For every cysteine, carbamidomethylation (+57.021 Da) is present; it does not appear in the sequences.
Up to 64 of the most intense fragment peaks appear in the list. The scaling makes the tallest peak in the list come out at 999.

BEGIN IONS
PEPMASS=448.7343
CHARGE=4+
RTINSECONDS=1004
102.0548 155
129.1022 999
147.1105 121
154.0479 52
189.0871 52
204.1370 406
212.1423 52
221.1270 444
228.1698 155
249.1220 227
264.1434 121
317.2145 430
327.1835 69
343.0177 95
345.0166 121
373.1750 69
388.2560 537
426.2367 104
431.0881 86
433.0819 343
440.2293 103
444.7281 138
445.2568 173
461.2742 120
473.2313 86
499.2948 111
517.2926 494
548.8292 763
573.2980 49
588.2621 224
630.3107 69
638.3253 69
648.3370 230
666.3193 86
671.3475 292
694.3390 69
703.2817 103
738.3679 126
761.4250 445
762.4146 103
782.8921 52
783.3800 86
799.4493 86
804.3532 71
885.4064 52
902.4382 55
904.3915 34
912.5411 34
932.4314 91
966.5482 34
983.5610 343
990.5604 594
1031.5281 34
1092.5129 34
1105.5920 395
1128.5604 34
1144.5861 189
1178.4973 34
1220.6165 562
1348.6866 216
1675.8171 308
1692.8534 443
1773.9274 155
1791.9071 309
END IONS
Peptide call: VKSEQDDTKLMEALGK
Posterior probability: 0.99
Close rivals: none in contention
Modifications: none
Molecular formula: C75H130N20O28S
Mass error: -0.2 ppm
Bond coverage: 14 of 15
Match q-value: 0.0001
Neutral mass: 1790.908 Da
Ion assignments: 102.0548 (imm(E)), 129.1022 (y1-H2O), 147.1105 (y1), 204.1370 (y2), 228.1698 (b2), 317.2145 (y3), 388.2560 (y4), 426.2367 (b4-H2O), 445.2568 (y8(2+)), 499.2948 (y5-H2O), 517.2926 (y5), 638.3253 (b11(2+)), 648.3370 (y6), 666.3193 (y12-NH3(2+)), 738.3679 (b13(2+)), 761.4250 (y7), 782.8921 (y14(2+)), 885.4064 (b8-H2O), 990.5604 (y9), 1105.5920 (y10), 1144.5861 (b10), 1220.6165 (y11), 1348.6866 (y12), 1675.8171 (y15-NH3), 1692.8534 (y15), 1791.9071 (prec)

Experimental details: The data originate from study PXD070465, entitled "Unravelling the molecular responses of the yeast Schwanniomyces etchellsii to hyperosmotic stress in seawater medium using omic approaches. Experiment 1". Protein digestion was performed with trypsin. Tandem mass spectra were obtained on TripleTOF 6600+.